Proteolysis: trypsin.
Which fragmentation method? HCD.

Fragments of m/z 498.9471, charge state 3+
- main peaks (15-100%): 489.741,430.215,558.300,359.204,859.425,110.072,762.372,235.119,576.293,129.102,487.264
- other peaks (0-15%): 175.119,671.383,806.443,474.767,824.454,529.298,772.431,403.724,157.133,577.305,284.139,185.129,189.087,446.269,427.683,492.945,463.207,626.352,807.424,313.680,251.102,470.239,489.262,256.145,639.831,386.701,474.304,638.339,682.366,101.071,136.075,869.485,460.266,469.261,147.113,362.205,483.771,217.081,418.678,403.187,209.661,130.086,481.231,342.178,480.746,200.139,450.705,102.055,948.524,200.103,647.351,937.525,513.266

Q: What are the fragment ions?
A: 175.12 [y1+], 359.20 [y3+], 487.26 [y4+], 558.30 [y5+], 671.38 [y6+], 772.43 [y7+], 869.49 [y8+], 483.77 [y9++], 185.13 [b2+], 529.30 [b5+], 626.35 [b6+], 313.68 [b6++], 362.21 [b7++], 824.45 [b8+], 342.18 [y3-NH3+], 470.24 [y4-NH3+], 948.52 [y9-H2O+], 474.77 [y9-H2O++], 682.37 [y13-H2O++], 256.15 [b5-H2O++], 806.44 [b8-H2O+], 807.42 [b8-NH3+], 403.72 [b8-H2O++], 460.27 [b9-H2O++], 157.13 [a2+], 492.95 [prec-H2O+++], 101.07 [Q immonium], 102.06 [E immonium]

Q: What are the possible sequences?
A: IAKSEPPTLAQPSR
Certainty: secure, 99%
Probable co-eluting peptide: HPWIC[+57.0215]QR [z=2] - 235.12 [b2+], 463.21 [y3+], 576.29 [y4+], 762.37 [y5+], 859.43 [y6+]